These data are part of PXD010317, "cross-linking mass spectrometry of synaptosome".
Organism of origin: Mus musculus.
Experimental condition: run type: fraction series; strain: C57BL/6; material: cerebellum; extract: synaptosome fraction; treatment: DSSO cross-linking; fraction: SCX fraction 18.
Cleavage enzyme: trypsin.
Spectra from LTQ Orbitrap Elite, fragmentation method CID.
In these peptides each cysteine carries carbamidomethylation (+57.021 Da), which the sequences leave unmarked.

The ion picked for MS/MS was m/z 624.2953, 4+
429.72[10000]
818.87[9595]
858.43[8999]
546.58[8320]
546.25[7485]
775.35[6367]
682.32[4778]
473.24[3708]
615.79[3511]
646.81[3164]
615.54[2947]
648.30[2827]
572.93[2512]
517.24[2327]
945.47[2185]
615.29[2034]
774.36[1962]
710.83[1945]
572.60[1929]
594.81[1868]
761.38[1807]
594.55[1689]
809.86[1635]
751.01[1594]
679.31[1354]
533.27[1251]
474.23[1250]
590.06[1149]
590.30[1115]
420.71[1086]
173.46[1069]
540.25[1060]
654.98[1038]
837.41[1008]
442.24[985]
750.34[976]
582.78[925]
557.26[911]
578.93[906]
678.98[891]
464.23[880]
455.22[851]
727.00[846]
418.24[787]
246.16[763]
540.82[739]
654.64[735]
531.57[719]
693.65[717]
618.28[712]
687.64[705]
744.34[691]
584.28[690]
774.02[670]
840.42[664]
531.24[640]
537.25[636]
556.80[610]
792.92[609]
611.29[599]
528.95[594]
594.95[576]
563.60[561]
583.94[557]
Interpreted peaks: y2 (246.16), y4 (418.24), y5 (533.27), y6 (648.30), y7 (761.38), y8 (858.43), y8 2+ (429.72), y9 (945.47), y9 2+ (473.24), b4 (442.24), b11 2+ (582.78), b12 2+ (611.29), b13 2+ (646.81), b14 2+ (682.32), b14 3+ (455.22), b15 2+ (710.83), b15 3+ (474.23), b16 2+ (775.35), b16 3+ (517.24), b17 2+ (818.87), b17 3+ (546.25), b20 3+ (654.64), b23 3+ (750.34), b24 3+ (774.02), y8-H2O (840.42), y8-H2O 2+ (420.71), y9-H2O 2+ (464.23), y11-H2O 2+ (557.26), b17-H2O 2+ (809.86), b17 3+ isotope (546.58), b20 3+ isotope (654.98)
Possible sequences:
#1 AVRDAHENGDVGAAGESPLDDTAAR (very strong, 99%)
Modifications: none; Molecular formula: C100H160N34O41; Calculated monoisotopic mass: 2493.1480 Da; Precursor error: +1.6 ppm; Cleavages seen: 14 of 24; From protein: Golgi-associated PDZ and coiled-coil motif-containing protein (Gopc, Q8BH60); Position in protein: 426-450; Observed mass: 2493.152 Da; Residues whose order the peaks leave open: A1-D4, A5-V11, T22-A23